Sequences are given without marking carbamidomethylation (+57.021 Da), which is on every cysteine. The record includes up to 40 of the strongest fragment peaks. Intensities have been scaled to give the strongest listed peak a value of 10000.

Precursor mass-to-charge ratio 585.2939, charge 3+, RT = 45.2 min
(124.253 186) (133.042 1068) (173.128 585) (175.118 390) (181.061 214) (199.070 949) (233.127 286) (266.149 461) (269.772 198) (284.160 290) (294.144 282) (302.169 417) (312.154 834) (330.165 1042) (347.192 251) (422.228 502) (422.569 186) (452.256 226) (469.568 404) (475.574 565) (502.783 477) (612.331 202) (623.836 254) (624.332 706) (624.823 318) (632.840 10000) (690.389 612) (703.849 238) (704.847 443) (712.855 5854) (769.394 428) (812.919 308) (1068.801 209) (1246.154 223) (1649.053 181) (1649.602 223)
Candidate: (ac)-SSLCPYTGRPTGLFR
Assignment confidence: 0.99
Modified residues: acetylation on the N-terminus | Chemical formula: C77H120N22O23S | Intensity explained: 81% | Backbone bonds with an ion: 8 of 14 | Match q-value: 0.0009 | Source protein: Stress-induced protein 1 (sip-1, Q20363) | Protein positions: 2-16 | Organism: Caenorhabditis elegans | Observed mass: 1752.860 Da | Order not fixed by the main ion series: P5-Y6, G8-R9, P10-F14
Peaks accounted for:
133.042 imm C(cam)
175.118 y1
199.070 b2-H2O
302.169 a3
312.154 b3-H2O
330.165 b3
452.256 y8(2+)
475.574 y12(3+)
502.783 y9(2+)
623.836 y11-H2O(2+)
624.332 y11-NH3(2+)
632.840 y11(2+)
690.389 y6
703.849 y12-H2O(2+)
712.855 y12(2+)
769.394 y13(2+)
812.919 y14(2+)

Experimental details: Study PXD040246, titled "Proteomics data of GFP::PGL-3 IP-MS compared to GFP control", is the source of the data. The sample material stems from Caenorhabditis elegans. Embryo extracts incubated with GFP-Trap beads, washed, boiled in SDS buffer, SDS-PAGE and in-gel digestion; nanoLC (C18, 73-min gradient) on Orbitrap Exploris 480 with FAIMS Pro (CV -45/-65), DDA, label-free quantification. Recorded for this sample: material: embryos; treatment: heat stress (26 °C); extract: GFP-Trap immunoprecipitation. Enzyme: trypsin. The instrument in this experiment was Orbitrap Exploris 480; ions were fragmented by HCD.